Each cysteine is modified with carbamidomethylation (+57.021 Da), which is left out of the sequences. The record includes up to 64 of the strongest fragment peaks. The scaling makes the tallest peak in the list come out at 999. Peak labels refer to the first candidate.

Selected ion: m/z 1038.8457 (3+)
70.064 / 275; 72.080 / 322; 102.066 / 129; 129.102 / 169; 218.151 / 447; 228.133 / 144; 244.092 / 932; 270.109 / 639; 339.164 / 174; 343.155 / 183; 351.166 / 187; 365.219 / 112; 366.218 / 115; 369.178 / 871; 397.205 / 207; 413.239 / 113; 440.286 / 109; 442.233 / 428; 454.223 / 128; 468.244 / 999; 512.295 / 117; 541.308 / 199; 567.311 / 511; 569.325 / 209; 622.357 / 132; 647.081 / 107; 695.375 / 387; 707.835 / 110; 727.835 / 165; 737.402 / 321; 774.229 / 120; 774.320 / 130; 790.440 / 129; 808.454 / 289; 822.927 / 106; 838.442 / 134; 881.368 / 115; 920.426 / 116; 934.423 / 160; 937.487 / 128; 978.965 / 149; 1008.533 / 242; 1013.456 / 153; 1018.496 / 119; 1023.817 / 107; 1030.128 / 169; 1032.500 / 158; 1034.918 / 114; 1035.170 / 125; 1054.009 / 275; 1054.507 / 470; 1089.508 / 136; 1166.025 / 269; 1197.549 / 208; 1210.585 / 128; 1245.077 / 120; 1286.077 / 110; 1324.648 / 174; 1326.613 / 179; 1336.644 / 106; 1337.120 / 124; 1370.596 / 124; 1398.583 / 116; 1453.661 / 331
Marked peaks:
m/z 70.06: immonium P
m/z 72.08: immonium V
m/z 129.10: y(1)-H2O
m/z 218.15: y(2)
m/z 228.13: internal QV
m/z 244.09: internal QD
m/z 270.11: b(2)
m/z 351.17: b(3)-H2O
m/z 365.22: y(3)
m/z 369.18: b(3)
m/z 440.29: internal VVQI
m/z 442.23: internal QIEA
m/z 468.24: b(4)
m/z 512.30: y(4)
m/z 567.31: b(5)
m/z 695.38: b(6)
m/z 737.40: y(6)
m/z 790.44: b(7)-H2O
m/z 808.45: b(7)
m/z 838.44: y(7)
m/z 920.43: y(17) 2+
m/z 937.49: b(8)
m/z 1008.53: b(9)
m/z 1054.01: y(20) 2+
m/z 1054.51: y(20) 2+ isotope
m/z 1089.51: y(21) 2+
m/z 1197.55: y(10)
m/z 1210.59: y(23) 2+
m/z 1453.66: y(13)
Best match: [+26.0157]-DQVVVQIEAPGLEGTVGAQDDETPQFFAK, 90%
PTMs: an acetaldehyde adduct on the N-terminus
Precursor mass error: -1.3 ppm
Bond coverage: 16 of 28
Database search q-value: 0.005
Protein: PGF-CTERM sorting domain-containing protein (HFX_2459, I3R7D4)
Location: 592-620

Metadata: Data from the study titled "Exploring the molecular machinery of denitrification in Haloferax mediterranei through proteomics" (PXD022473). The sample was sourced from Haloferax mediterranei ATCC 33500. The sample: strain: R-4 (ATCC 33500); material: membrane fraction (detergent micelles); genotype: wild type; treatment: anaerobic with 50 mM nitrate (denitrifying); time: 6 days anaerobic incubation; medium: 20% salt water with 0.5% yeast extract; extract: Triton X-100 solubilised membrane proteins; method: reversed-phase peptide LC, positive ESI QTOF, Auto MS/MS. Protease for the digest: trypsin. How were the ions fragmented? By CID.